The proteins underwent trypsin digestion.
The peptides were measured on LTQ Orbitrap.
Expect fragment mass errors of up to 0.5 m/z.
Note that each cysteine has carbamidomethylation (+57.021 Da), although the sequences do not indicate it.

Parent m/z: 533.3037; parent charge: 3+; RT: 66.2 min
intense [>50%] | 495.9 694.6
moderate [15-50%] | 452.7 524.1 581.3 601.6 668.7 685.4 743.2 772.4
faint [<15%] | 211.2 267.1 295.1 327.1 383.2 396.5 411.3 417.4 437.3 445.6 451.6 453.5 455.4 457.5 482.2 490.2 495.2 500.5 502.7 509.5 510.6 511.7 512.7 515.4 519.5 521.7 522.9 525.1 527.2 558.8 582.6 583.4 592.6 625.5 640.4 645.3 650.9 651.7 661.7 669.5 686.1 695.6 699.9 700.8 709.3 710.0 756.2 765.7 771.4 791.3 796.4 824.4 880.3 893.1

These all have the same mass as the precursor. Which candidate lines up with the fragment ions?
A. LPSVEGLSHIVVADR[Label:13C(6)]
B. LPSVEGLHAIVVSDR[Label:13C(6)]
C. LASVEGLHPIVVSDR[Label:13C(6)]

Choose B, LPSVEGLHAIVVSDR[Label:13C(6)]. A count of matched b and y ions gives 9 for A, 17 for B and 14 for C.

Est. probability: 99%
Interpreted peaks: b2 211.2 | y3 383.2 | b8^2 417.4 | b9^2 452.7 | y4 482.2 | y14^3 495.9 | b10^2 509.5 | y5 581.3 | y11^2 601.6 | y12^2 650.9 | y13-18^2 685.4 | y6 or y13^2 694.6 | y14^2 743.2 | y7 765.7